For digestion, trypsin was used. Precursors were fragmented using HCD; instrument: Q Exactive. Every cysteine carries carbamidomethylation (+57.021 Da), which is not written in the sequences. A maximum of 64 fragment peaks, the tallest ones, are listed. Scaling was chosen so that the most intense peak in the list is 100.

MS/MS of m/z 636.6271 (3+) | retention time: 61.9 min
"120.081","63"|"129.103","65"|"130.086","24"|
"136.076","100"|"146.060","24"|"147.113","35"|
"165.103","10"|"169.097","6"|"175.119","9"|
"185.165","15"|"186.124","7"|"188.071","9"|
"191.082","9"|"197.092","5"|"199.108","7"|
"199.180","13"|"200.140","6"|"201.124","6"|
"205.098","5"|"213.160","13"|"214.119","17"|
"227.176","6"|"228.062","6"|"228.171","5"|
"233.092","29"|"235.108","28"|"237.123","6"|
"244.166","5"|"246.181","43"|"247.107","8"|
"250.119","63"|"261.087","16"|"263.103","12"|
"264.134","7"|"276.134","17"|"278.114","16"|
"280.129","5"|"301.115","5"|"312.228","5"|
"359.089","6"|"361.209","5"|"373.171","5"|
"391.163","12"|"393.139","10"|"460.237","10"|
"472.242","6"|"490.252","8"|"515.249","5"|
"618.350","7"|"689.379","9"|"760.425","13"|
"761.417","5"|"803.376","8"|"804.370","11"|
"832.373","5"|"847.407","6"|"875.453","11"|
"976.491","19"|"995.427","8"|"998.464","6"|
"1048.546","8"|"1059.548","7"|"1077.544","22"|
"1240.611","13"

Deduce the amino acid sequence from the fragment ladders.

The precursor m/z of 636.6271 at charge 3+ translates to a neutral mass of 1906.859 Da.

y series, read from the C-terminus, beginning at water plus a proton (19.018):
y1 147.113: +128.095 = K
y2 246.181: +99.068 = V
y3 361.209: +115.028 = D
y4 490.252: +129.043 = E
y5 618.350: +128.098 = K
y6 689.379: +71.029 = A
y7 760.425: +71.046 = A
y8 875.453: +115.028 = D
y9 976.491: +101.038 = T
y10 1077.544: +101.053 = T
y11 1240.611: +163.067 = Y
From the last y ion to the whole peptide (MH+): 667.26 = residues not identified by this step

In the b series, reading runs from the N-terminus and begins at a proton (1.007):
b2 278.114: +277.107 = a mass that would fit N + Y
b3 393.139: +115.025 = D

The complement of y 1240.611 lies 275.12 from b 393.139: a mass that would fit F + Q, or K + M(+15.99)

Result: {277.107}D{275.12}YTTDAAKEDVK, incomplete where a mass is shown.

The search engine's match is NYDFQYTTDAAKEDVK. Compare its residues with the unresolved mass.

- NY: calculated 277.106, observed 277.107
- FQ: calculated 275.127, observed 275.12
Total: 1906.858 Da calculated, 1906.859 Da from the precursor.

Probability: 0.99
Peak identities: y1 = 147.113 | y2 = 246.181 | y3 = 361.209 | y4 = 490.252 | y5 = 618.350 | y6 = 689.379 | y7 = 760.425 | y8 = 875.453 | y9 = 976.491 | y10 = 1077.544 | y11 = 1240.611 | b2 = 278.114 | b3 = 393.139 | y1-18 = 129.103 | y1-17 = 130.086 | y2-18 = 228.171 | y4-18 = 472.242 | y10-18 = 1059.548 | b2-17 = 261.087 | a2 = 250.119 | int. AK = 200.140 | int. DF-28 = 235.108 | int. DF = 263.103 | int. FQ = 276.134 | int. KED = 373.171 | int. DFQ = 391.163 | imm(F) = 120.081 | imm(Y) = 136.076